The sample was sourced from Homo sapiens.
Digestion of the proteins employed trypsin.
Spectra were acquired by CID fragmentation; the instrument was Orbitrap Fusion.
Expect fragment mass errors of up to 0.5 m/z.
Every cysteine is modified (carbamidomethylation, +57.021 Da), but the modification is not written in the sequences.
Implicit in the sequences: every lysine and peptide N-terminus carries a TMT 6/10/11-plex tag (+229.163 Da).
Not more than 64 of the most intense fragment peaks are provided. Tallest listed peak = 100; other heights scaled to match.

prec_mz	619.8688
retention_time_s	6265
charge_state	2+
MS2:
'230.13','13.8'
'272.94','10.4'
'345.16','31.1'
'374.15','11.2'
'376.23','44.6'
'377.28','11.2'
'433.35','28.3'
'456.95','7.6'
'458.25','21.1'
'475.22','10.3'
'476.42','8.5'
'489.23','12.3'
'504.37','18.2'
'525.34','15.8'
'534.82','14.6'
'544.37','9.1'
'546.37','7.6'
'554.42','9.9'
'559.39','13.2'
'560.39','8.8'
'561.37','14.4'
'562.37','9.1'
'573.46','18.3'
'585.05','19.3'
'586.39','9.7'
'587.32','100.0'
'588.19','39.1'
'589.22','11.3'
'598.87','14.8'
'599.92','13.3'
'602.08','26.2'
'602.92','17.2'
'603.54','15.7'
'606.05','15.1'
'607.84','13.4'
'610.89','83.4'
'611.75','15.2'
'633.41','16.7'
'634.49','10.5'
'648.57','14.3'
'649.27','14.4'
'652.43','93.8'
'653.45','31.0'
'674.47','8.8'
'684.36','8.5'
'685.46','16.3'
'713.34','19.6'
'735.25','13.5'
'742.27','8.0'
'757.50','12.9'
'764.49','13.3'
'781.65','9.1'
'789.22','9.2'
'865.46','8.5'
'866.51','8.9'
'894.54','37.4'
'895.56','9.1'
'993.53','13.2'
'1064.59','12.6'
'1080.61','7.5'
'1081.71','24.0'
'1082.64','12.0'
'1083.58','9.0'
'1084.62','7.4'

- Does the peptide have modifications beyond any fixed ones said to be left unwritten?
  No, none to report.

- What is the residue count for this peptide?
  The peptide has 9 residues.

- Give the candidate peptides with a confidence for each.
  1. DLEPPIVAR (prob. 0.99)

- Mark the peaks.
  345.16 [b1 or y3], 458.25 [b2 or y4], 559.39 [a3], 587.32 [b3], 588.19 [b3 isotope], 610.89 [precursor-H2O²⁺], 652.43 [y6], 653.45 [y6 isotope], 684.36 [b4], 866.51 [a6], 894.54 [y8], 895.56 [y8 isotope], 993.53 [b7], 1064.59 [b8]

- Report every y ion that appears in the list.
  y6 and y8.

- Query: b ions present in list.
  b3, b4, b7 and b8.

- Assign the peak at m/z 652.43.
  Ion y6 is the peak at m/z 652.43: the last 6 residues (PPIVAR), charge 1+.

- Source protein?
  Discoidin domain-containing receptor 2 (DDR2, Q16832), residues 154 to 162.